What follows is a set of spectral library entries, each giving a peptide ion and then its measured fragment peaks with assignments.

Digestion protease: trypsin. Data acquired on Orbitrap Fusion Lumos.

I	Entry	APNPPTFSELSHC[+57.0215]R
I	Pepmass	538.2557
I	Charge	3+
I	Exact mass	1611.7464
110.071;2 <imm(H)>
120.081;4 <imm(F)>
129.102;2
141.102;9 <a2>
167.081;3
169.097;6 <b2>
171.113;2 <int PT-CO>
175.119;2 <y1>
184.108;5 <int PN-CO>
195.076;2
199.108;2 <int PT>
212.103;10 <int PN>
236.608;2 <y3^2+>
283.139;2 <b3>
335.150;4 <y2>
445.207;2
472.207;7 <y3>
518.233;3 <y8^2+>
559.239;18 <y4>
604.327;3
659.300;3 <int PPTFSE>
672.323;10 <y5>
685.402;2
792.411;2
801.366;5 <y6>
870.391;2 <y7-H2O>
888.399;11 <y7>
907.438;4
941.446;2
978.472;4
1035.464;8 <y8>
1075.522;4
1136.511;13 <y9>
1215.554;3 <y10-H2O>
1233.566;45 <y10>
1312.605;8 <y11-H2O>
1330.618;100 <y11>
1410.610;8
1444.657;3 <y12>
1541.715;2 <y13>
Posterior probability: 0.99